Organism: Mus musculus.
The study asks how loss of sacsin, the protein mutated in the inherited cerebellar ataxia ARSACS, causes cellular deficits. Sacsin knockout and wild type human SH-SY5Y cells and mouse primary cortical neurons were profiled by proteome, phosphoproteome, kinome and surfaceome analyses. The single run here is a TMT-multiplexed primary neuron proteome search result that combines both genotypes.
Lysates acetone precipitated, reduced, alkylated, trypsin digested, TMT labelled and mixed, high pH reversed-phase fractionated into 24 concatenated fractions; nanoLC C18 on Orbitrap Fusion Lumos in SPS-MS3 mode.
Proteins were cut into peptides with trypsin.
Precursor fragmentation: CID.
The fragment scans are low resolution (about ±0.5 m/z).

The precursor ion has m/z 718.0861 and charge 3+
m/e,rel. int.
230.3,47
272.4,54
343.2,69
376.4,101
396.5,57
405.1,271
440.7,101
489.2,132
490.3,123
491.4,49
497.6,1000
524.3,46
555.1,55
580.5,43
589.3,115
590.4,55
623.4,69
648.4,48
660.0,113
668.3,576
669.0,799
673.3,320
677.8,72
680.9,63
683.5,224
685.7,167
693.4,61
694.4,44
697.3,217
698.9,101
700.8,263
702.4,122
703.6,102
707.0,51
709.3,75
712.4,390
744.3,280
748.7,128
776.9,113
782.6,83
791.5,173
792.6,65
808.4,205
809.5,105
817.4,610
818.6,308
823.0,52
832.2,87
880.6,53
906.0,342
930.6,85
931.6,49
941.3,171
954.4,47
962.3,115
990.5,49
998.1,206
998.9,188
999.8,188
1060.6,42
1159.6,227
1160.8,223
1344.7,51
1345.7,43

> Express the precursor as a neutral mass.
Subtract 1.00728 from the m/z and multiply the result by 3: 2151.236 Da.

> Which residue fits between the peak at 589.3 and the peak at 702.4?
The interval measures 113.1 and matches leucine or isoleucine (L/I), residue mass 113.1.

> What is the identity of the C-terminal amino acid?
Arginine [R].

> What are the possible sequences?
{"[+229.1629]-LFVLDLNDNAPAVLRPR": "firm"}

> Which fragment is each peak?
272.4 (y2), 808.4 (y7), 405.1 (y7++), 440.7 (y8++), 497.6 (y9++), 668.3 (y12++), 782.6 (y14++), 832.2 (y15++), 906.0 (y16++), 343.2 (b1), 589.3 (b3), 702.4 (b4), 817.4 (b5), 930.6 (b6), 1159.6 (b8), 580.5 (b8++), 1344.7 (b10), 673.3 (b10++), 941.3 (b15++), 524.3 (y4-NH3), 623.4 (y5-NH3), 693.4 (y6-H2O), 791.5 (y7-NH3), 823.0 (y15-H2O++), 590.4 (b3 isotope), 792.6 (y7-NH3 isotope), 809.5 (y7 isotope), 818.6 (b5 isotope), 931.6 (b6 isotope), 1345.7 (b10 isotope)

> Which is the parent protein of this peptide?
Protocadherin gamma C4 (Pcdhgc4, Q91XX0), residues 556 to 572.

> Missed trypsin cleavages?
Missed cleavages: none.

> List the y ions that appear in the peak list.
y2, y7, y8, y9, y12, y14, y15 and y16.